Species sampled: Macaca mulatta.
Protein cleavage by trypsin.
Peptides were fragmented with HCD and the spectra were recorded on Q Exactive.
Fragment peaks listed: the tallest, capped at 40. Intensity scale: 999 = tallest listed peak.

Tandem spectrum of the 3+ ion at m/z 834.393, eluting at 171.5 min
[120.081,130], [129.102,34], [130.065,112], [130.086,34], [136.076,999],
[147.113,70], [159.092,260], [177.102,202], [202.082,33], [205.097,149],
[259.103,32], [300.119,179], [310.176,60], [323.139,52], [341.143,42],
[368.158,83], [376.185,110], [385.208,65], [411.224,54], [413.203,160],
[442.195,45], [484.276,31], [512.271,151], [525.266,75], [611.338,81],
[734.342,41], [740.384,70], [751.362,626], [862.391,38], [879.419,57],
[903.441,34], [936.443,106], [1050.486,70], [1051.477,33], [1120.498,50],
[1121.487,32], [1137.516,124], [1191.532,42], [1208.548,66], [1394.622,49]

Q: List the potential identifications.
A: GFYPSDIVVEWASNGQPENTYK - very strong, 99%

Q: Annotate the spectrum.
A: 147.113: y1; 310.176: y2; 411.224: y3; 525.266: y4; 751.362: y6; 376.185: y6^2; 936.443: y8; 1050.486: y9; 1137.516: y10; 1208.548: y11; 1394.622: y12; 205.097: b2; 368.158: b3; 879.419: b8; 129.102: y1-18; 130.086: y1-17; 734.342: y6-17; 862.391: y7-17; 1120.498: y10-17; 1191.532: y11-17; 177.102: a2; 202.082: internal SN; 259.103: internal SNG; 300.119: internal PSD; 341.143: internal PEN; 413.203: internal PSDI; 442.195: internal PENT; 512.271: internal PSDIV; 611.338: internal PSDIVV; 120.081: immonium F; 136.076: immonium Y; 159.092: immonium W

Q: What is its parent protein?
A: Ig-like domain-containing protein (F7HL06), residues 288 to 309; it is shared, with other genes numbering 2.